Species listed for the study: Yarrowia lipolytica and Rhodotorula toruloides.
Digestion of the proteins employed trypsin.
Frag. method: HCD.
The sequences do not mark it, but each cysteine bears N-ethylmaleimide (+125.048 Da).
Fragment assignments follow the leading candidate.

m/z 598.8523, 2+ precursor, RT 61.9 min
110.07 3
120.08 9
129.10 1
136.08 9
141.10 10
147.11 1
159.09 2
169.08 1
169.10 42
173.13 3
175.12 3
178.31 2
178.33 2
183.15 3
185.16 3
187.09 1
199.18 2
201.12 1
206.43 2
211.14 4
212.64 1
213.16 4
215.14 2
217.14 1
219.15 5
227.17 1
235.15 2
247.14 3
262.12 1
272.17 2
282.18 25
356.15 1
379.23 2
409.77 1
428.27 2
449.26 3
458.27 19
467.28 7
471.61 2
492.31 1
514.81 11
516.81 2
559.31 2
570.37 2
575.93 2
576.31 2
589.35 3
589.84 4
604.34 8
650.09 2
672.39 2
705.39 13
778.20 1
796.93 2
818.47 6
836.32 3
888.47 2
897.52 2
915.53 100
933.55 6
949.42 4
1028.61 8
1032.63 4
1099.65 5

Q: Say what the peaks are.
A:
141.10: a2
169.10: b2
173.13: internal-SL-CO
175.12: y1
183.15: internal-LP-CO
201.12: internal-SL
211.14: internal-LP
215.14: internal-LT
282.18: b3
379.23: b4
449.26: y9-H2O++
458.27: y9++
492.31: b5
514.81: y10++
604.34: y6
705.39: y7
818.47: y8
897.52: y9-H2O
915.53: y9
1028.61: y10
1099.65: y11

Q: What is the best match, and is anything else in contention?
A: PALPLTGSLTAR [high]

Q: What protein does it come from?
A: RHTO0S02e10396g1_1 (RHTO0S_02e10396g, A0A061AIW5, Rhodotorula toruloides), residues 2 to 13; number of other genes with the same peptide: 1.

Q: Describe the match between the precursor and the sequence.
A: theoretical_mz=598.8535; error=-2.0 ppm.